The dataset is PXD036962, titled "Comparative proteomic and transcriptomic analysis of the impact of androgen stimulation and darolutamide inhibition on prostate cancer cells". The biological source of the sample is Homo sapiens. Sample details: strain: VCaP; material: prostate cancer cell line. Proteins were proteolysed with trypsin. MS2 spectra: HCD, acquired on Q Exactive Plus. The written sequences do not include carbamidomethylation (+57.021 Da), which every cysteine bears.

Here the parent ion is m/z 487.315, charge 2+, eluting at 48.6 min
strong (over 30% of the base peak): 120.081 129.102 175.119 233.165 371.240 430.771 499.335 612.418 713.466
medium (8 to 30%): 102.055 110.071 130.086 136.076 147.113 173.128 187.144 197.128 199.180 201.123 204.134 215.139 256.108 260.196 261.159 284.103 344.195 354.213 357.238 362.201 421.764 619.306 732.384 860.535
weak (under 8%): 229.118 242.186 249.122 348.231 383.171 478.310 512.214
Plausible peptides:
1) IFTLKPVR | 99%
Modified residues: none
Elemental formula: C47H80N12O10
Monoisotopic mass: 972.6120 Da
Matched intensity: 66%
Taxon: Homo sapiens
Residues the ladder does not order: P6-V7
Ion assignments:
imm(F) 120.081
y1 175.119
internal-TL-CO 187.144
internal-PV 197.128
internal-TL 215.139
a2 233.165
internal-LK 242.186
internal-FT 249.122
b2 261.159
b3-H2O 344.195
y6-H2O++ 348.231
y3-NH3 354.213
y6++ 357.238
y3 371.240
y7-H2O++ 421.764
y7++ 430.771
parent-H2O++ 478.310
y4 499.335
y5 612.418
y6 713.466
y7 860.535